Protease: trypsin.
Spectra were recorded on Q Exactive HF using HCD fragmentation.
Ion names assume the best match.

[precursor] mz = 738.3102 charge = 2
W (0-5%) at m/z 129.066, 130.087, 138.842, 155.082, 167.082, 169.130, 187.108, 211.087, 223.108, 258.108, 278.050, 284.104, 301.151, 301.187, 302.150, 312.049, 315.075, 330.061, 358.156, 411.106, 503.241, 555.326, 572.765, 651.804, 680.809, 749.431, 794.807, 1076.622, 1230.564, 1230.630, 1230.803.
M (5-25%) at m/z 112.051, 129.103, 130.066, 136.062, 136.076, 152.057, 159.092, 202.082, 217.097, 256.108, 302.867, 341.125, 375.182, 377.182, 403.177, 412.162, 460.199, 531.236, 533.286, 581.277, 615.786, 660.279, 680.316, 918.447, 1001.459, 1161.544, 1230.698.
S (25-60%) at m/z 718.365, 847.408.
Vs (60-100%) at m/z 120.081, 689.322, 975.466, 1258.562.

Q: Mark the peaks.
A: 223.108 y2 +FG | 377.182 y4 +PG | 533.286 y5 +R | 718.365 y7 +GQ | 847.408 y8 +E | 918.447 y9 +A | 975.466 y10 +G | 1161.544 y11 +W | 581.277 y11²⁺ | 315.075 b2 +FS[Phospho] | 572.765 y11-NH3²⁺ | 1230.564 y12-H3PO4 | 615.786 y12-H3PO4²⁺ | 217.097 b2-H3PO4 | 403.177 b3-H3PO4 | 460.199 b4-H3PO4 | 531.236 b5-H3PO4 | 660.279 b6-H3PO4 | 1001.459 b9-H3PO4 | 651.804 b12-H3PO4²⁺ | 689.322 parent-H3PO4²⁺ | 129.066 int GA | 155.082 int PG | 258.108 int GAE | 302.150 int PGF | 411.106 int S[Phospho]WG | 120.081 imm(F) | 159.092 imm(W)

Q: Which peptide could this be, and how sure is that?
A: FS[Phospho]WGAEGQRPGFG 99%

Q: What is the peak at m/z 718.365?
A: The peak at m/z 718.365 belongs to y7, i.e. the last 7 residues (GQRPGFG), charge 1+.

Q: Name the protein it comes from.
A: Myelin basic protein (MBP, P02686), residues 248 to 260.